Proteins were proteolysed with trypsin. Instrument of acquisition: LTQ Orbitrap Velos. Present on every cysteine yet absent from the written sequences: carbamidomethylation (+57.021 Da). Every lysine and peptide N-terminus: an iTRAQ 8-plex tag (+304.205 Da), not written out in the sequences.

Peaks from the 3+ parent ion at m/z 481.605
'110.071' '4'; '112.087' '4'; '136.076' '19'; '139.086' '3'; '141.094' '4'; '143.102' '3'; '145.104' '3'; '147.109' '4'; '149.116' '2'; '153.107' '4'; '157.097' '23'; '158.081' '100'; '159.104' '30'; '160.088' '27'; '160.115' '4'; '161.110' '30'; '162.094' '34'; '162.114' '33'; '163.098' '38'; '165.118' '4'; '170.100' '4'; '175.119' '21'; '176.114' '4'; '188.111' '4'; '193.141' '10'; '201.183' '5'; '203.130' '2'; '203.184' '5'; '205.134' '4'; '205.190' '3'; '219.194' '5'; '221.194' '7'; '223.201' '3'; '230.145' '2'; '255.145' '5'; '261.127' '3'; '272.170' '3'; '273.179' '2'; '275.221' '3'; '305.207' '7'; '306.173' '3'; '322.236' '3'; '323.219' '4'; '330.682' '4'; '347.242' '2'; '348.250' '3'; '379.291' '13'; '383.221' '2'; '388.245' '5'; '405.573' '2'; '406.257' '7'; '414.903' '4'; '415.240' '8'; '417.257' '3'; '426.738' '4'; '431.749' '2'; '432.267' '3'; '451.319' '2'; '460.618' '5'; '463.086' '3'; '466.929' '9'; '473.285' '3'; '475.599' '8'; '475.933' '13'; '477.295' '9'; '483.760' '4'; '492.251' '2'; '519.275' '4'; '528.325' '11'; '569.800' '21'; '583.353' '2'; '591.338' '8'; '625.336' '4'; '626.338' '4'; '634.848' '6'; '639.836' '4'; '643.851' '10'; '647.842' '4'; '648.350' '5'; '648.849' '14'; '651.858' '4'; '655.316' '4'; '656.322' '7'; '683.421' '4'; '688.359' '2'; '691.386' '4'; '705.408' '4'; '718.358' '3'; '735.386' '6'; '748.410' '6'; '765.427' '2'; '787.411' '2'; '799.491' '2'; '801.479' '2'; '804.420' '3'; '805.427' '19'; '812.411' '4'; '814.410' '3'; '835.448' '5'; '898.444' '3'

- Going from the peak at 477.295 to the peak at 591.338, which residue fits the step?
  Delta = 114.043; match: asparagine (N) (residue mass 114.043).

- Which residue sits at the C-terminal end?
  R, arginine.

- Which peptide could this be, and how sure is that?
  TANSGYLTRR
Confidence: almost certain

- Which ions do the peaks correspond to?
  175.119 y1+; 432.267 y3+; 273.179 y4++; 765.427 y6+; 383.221 y6++; 426.738 y7++; 483.760 y8++; 519.275 y9++; 406.257 b1+; 477.295 b2+; 591.338 b3+; 735.386 b5+; 898.444 b6+; 634.848 b9++; 415.240 y3-NH3+; 528.325 y4-NH3+; 691.386 y5-NH3+; 748.410 y6-NH3+; 835.448 y7-NH3+; 718.358 b5-NH3+; 626.338 b9-NH3++; 475.599 parent-H2O+++; 475.933 parent-NH3+++; 112.087 R-NH3 immonium; 136.076 Y immonium